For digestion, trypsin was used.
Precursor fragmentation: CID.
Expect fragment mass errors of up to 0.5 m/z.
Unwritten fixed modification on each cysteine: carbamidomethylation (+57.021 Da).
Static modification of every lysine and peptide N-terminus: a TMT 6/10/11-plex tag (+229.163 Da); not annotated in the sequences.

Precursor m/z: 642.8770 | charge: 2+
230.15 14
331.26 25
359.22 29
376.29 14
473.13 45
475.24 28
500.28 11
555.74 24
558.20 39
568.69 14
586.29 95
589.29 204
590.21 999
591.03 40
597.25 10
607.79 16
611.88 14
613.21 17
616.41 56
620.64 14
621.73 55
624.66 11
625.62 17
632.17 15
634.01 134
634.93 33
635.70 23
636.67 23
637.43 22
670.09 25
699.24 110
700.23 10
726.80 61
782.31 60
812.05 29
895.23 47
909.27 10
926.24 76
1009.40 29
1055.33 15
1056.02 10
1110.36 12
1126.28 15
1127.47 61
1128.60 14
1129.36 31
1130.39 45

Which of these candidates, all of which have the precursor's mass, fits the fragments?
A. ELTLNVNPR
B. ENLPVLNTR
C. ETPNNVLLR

B, i.e. ENLPVLNTR. Number of matched b and y ions: 3 for A, 10 for B and 4 for C.

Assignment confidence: 0.99
Peak identities: a1 at 331.26; b1 at 359.22; b2 at 473.13; a3 at 558.20; b3 at 586.29; p-H2O^2 at 634.01; y6 at 699.24; y6 iso1 at 700.23; b5 at 782.31; b6 at 895.23; y8 at 926.24; b7 at 1009.40